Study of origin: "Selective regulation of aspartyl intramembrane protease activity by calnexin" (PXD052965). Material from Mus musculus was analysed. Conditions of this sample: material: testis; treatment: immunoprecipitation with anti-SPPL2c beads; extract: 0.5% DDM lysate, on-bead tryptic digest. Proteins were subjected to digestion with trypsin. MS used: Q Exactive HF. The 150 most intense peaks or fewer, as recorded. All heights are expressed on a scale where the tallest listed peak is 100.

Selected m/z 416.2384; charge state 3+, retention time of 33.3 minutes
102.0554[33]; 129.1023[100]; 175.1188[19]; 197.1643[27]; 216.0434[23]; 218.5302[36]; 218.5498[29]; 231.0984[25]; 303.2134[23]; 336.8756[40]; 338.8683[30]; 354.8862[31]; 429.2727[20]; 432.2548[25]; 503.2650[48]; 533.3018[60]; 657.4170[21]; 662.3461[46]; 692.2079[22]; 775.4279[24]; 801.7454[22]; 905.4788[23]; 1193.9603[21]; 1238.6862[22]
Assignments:
175.1188,y1 +R
303.2134,y2 +K
432.2548,y3 +E
533.3018,y4 +T
662.3461,y5 +E
775.4279,y6 +L
503.2650,y8++ +TE
102.0554,Imm-E
Putative IDs: {"KITELETEKR": "firm"}
PTMs: none | Molecular formula: C53H95N15O19 | Calculated monoisotopic mass: 1245.6929 Da | Intensity explained: 36% | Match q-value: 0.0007 | Protein match: Axonemal dynein light intermediate polypeptide 1 (Dnali1, Q8BVN8) | Protein's organism: Mus musculus | Precursor neutral mass: 1245.693 Da